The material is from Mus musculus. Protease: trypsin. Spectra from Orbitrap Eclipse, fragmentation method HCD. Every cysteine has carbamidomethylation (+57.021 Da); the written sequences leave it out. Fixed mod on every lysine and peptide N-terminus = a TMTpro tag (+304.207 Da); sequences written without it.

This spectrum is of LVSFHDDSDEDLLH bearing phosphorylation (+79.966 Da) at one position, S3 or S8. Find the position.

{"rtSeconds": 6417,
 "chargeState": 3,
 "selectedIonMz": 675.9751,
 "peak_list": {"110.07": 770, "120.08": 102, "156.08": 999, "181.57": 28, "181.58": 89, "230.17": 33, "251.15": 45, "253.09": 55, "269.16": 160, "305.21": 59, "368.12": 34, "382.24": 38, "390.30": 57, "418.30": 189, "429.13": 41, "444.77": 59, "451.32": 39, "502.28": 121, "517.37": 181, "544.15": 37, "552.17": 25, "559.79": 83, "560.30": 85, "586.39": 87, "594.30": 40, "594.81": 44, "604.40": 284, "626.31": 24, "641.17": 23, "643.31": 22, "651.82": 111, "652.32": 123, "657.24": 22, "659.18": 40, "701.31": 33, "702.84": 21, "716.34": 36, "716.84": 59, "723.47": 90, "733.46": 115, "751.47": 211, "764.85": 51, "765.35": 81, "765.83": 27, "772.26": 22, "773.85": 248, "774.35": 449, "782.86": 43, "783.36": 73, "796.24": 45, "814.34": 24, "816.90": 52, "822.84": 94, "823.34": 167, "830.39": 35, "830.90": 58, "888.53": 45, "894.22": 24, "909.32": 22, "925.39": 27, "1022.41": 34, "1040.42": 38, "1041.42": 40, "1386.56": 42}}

b6++ at 502.28, b3 at 604.40 and b4 at 751.47 can be explained by S8 but not by S3. S8 is the site: LVSFHDDS[Phospho]DEDLLH.

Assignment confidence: secure, 99%
Peak labels: 156.08: y1 +H, 269.16: y2 +L, 382.24: y3 +L, 626.31: y5 +ED, 418.30: b1 +L, 517.37: b2 +V, 604.40: b3 +S, 751.47: b4 +F, 888.53: b5 +H, 444.77: b5++, 502.28: b6++ +D, 559.79: b7++ +D, 822.84: b11++, 251.15: y2-H2O, 925.39: y8-H3PO4, 1040.42: y9-H3PO4, 586.39: b3-H2O, 733.46: b4-H2O, 594.30: b8-H3PO4++, 651.82: b9-H3PO4++, 716.34: b10-H3PO4++, 773.85: b11-H3PO4++, 830.39: b12-H3PO4++, 390.30: a1, 723.47: a4, 643.31: precursor-H3PO4+++, 253.09: internal HD, 368.12: internal HDD, 110.07: H immonium, 120.08: F immonium, 305.21: intact tag, 560.30: b7++ M+1, 594.81: b8-H3PO4++ M+1, 652.32: b9-H3PO4++ M+1, 716.84: b10-H3PO4++ M+1, 774.35: b11-H3PO4++ M+1, 823.34: b11++ M+1, 830.90: b12-H3PO4++ M+1, 1041.42: y9-H3PO4 M+1